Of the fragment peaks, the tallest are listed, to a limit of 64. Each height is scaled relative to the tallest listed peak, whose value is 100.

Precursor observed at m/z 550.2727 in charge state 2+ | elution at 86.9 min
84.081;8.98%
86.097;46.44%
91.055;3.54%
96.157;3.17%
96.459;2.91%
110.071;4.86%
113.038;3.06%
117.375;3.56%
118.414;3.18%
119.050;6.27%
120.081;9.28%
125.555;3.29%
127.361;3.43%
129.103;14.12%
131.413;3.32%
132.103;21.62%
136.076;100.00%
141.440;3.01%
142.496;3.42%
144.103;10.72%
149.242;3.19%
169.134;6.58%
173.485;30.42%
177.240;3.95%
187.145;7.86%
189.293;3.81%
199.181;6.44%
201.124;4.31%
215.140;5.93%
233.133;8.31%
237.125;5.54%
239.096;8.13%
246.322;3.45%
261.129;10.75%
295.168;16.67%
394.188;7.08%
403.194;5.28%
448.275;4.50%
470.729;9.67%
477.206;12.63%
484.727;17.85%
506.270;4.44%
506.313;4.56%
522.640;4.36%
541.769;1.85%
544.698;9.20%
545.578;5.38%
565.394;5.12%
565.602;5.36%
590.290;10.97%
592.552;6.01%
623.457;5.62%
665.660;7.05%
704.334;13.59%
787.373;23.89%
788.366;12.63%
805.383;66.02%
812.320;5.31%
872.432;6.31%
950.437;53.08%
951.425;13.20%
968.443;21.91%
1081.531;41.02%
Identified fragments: 86.10 [immonium L/I]; 132.10 [y1]; 136.08 [immonium Y]; 187.15 [internal LT-CO]; 215.14 [internal LT]; 233.13 [a2]; 261.13 [b2]; 295.17 [y2]; 477.21 [b4]; 590.29 [b5]; 704.33 [b6]; 787.37 [b7-H2O]; 805.38 [b7]; 950.44 [b8-H2O]; 951.43 [b8-NH3]; 968.44 [b8]
Rank 1: M(+15.99)LTDLNTYL
How sure: secure
Modified residues: oxidation on M1 | Calculated monoisotopic mass: 1098.5267 Da | Precursor error: +3.8 ppm | Share of listed intensity explained: 56% | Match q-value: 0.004 | Protein: PRKCA-binding protein (PICK1, Q9NRD5) | Location: 231-239 | Species: Homo sapiens | Measured neutral mass: 1098.531 Da | Residues the ladder does not order: M1-L2, T3-D4

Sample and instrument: Organism: Homo sapiens. Recorded for this sample: run type: fraction series; strain: SK-N-MC expressing HLA-A*02:01; material: cells; health: Ewing sarcoma; treatment: untreated; extract: HLA class I peptides (bb7.2 immunoprecipitation); fraction: 9. These peptides were analyzed without prior protease digestion. Data acquired on Orbitrap Fusion.